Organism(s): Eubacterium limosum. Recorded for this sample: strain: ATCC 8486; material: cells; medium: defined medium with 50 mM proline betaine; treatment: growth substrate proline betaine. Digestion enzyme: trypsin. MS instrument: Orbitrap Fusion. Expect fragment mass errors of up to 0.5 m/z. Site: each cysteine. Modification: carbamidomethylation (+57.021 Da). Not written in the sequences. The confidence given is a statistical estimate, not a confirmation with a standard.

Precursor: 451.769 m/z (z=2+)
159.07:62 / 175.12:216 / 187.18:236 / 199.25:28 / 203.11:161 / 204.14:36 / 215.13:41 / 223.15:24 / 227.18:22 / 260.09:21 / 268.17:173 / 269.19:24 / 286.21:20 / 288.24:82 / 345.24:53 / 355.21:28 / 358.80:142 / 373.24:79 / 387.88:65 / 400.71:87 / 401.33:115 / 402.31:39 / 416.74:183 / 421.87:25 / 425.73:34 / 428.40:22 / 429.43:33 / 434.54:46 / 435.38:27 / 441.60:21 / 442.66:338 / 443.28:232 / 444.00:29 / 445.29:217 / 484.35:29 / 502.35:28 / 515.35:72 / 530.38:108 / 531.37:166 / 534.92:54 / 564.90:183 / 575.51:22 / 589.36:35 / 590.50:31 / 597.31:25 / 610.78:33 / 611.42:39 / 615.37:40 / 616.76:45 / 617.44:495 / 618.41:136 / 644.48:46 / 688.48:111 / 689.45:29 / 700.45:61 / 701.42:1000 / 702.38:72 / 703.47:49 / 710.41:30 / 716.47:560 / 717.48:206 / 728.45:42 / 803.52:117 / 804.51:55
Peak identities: [(716.47, "y6+"), (617.44, "y5+"), (442.66, "p-H2O++"), (187.18, "b2+"), (175.12, "y1+"), (717.48, "y6+ isotope"), (268.17, "b3-H2O+"), (358.80, "y6++"), (618.41, "y5+ isotope"), (803.52, "y7+"), (401.33, "y3+"), (530.38, "y4+"), (288.24, "y2+"), (373.24, "b4+"), (159.07, "a2+"), (700.45, "a7+"), (804.51, "y7+ isotope"), (345.24, "a4+"), (728.45, "b7+"), (615.37, "b6+"), (710.41, "b7-H2O+"), (484.35, "b5-H2O+"), (502.35, "b5+"), (355.21, "b4-H2O+"), (597.31, "b6-H2O+"), (286.21, "b3+")]
Putative peptide: VSVSEIIR (0.99)
Modified residues: none
Formula: C39H71N11O13
Calculated mass: 901.5233 Da
Bond coverage: 7 of 7
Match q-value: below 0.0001
Protein match: Glycosyltransferase 2-like domain-containing protein (B2M23_07245, A0AAC9QTM3)
Taxon: Eubacterium limosum
Neutral mass: 901.523 Da